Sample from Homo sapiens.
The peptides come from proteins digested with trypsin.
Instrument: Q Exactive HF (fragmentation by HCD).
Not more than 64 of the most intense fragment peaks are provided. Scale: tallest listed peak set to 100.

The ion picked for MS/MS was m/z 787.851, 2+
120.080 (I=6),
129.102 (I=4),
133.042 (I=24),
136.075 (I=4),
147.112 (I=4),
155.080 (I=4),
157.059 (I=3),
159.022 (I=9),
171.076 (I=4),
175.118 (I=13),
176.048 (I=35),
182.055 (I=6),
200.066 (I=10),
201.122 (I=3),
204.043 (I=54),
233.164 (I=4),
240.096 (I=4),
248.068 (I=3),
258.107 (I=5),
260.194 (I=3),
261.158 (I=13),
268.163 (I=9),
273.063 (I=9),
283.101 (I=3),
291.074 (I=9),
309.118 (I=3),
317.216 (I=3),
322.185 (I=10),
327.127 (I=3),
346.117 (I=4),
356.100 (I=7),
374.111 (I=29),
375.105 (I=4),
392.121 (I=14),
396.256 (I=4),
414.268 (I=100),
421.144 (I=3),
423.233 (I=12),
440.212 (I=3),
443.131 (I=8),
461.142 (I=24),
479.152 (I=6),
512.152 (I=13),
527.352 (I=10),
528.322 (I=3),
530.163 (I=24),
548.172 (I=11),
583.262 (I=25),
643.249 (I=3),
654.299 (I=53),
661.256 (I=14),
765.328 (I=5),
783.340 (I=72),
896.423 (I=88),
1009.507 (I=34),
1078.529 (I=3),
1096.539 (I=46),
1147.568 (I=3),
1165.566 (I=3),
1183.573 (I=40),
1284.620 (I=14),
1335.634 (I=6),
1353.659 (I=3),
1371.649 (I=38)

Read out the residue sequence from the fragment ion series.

Neutral precursor mass: 1573.687 Da, from m/z 787.851 at charge 2+.

With water plus a proton (19.018) as the starting point, the y ladder from the C-terminus reads:
y1 175.118: +156.100 = R
y2 322.185: +147.067 = F
y3 423.233: +101.048 = T
y4 583.262: +160.029 = C(+57.02)
y5 654.299: +71.037 = A
y6 783.340: +129.041 = E
y7 896.423: +113.083 = L/I
y8 1009.507: +113.084 = L/I
y9 1096.539: +87.032 = S
y10 1183.573: +87.034 = S
y11 1284.620: +101.047 = T
y12 1371.649: +87.029 = S
The last y ion falls 203.05 short of MH+, which corresponds to C(+57.02) with the terminal +43.01

b series, reading in from the N-terminus, initial value a proton (1.007):
b1 204.043: +203.036 = C(+57.02) with the terminal +43.01
b2 291.074: +87.031 = S
b3 392.121: +101.047 = T
b4 479.152: +87.031 = S

matched_peptide = (carb)-C(cam)STSSLLEAC(cam)TFR; calculated_mass = 1573.686 Da. Note that the steps do not separate L from I.

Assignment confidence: very likely, 90%
Explained peaks: 896.423 (y7) | 783.340 (y6) | 204.043 (b1) | 654.299 (y5) | 1096.539 (y9) | 1183.573 (y10) | 1371.649 (y12) | 176.048 (a1) | 1009.507 (y8) | 374.111 (b3-H2O) | 583.262 (y4) | 133.042 (immonium C(cam)) | 461.142 (b4-H2O) | 392.121 (b3) | 1284.620 (y11) | 661.256 (b6-H2O) | 175.118 (y1) | 423.233 (y3) | 548.172 (b5-H2O) | 322.185 (y2) | 291.074 (b2) | 273.063 (b2-H2O) | 120.080 (immonium F) | 479.152 (b4) | 765.328 (y6-H2O) | 201.122 (internal SL) | 1165.566 (y10-H2O) | 1078.529 (y9-H2O)